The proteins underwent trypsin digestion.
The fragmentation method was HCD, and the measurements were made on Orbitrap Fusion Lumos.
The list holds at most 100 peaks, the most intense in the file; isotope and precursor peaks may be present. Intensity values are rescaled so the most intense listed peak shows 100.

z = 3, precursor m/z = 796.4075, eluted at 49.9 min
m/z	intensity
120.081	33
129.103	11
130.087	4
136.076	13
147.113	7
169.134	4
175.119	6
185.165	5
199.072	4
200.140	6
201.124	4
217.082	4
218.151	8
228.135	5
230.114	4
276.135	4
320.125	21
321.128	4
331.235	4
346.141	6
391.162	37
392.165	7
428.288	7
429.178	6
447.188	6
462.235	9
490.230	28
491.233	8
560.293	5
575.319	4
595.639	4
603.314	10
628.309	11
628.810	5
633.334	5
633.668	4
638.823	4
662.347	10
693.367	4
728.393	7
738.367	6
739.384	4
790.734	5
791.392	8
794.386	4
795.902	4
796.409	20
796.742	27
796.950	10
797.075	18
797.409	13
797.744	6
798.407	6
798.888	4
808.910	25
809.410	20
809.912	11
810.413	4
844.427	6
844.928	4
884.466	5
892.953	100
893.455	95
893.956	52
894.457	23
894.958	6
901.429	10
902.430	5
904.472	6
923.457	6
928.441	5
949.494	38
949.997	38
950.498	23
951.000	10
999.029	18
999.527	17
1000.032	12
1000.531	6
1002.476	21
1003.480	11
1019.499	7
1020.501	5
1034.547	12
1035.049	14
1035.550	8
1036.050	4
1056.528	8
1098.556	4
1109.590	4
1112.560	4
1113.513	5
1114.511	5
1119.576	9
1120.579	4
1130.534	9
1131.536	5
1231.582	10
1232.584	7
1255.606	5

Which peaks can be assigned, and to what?
y1+ +R	175.119
y6+	662.347
y7+ +E	791.392
y8+ +L	904.472
y9+ +D	1019.499
y11++ +EK	638.823
y14++ +PKD	808.910
y15++ +A	844.427
y16++ +P	892.953
y17++ +L	949.494
y18++ +V	999.029
y19++ +A	1034.547
b3+ +DGF	320.125
b4+ +A	391.162
b5+ +V	490.230
b6+ +L	603.314
y9-NH3+	1002.476
a5+	462.235
a6+	575.319
precursor-NH3+++	790.734
precursor+++	796.409
LS internal	201.124
GFA internal	276.135
Imm-F	120.081
b3+ isotope	321.128
b4+ isotope	392.165
b5+ isotope	491.233
precursor+++ isotope	796.742
precursor+++ 2nd isotope	797.075
precursor+++ 3rd isotope	797.409
y14++ isotope	809.410
y14++ 2nd isotope	809.912
y14++ 3rd isotope	810.413
y15++ isotope	844.928
y16++ isotope	893.455
y16++ 2nd isotope	893.956
y16++ 3rd isotope	894.457
y17++ isotope	949.997
y17++ 2nd isotope	950.498
y17++ 3rd isotope	951.000
y18++ isotope	999.527
y18++ 2nd isotope	1000.032
y18++ 3rd isotope	1000.531
y9-NH3+ isotope	1003.480
y9+ isotope	1020.501
y19++ isotope	1035.049
y19++ 2nd isotope	1035.550
y19++ 3rd isotope	1036.050

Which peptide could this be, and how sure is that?
DGFAVLPAPKDEKDLEGTELSR
Estimated probability: 99%

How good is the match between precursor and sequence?
The calculated value is m/z 796.4078, and the resulting error is -0.4 ppm.

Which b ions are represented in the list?
b3, b4, b5 and b6.

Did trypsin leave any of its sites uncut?
Cleavage did not occur after K10 and K13; the total is 2.

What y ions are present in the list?
y1, y6, y7, y8, y9, y11, y14, y15, y16, y17, y18 and y19.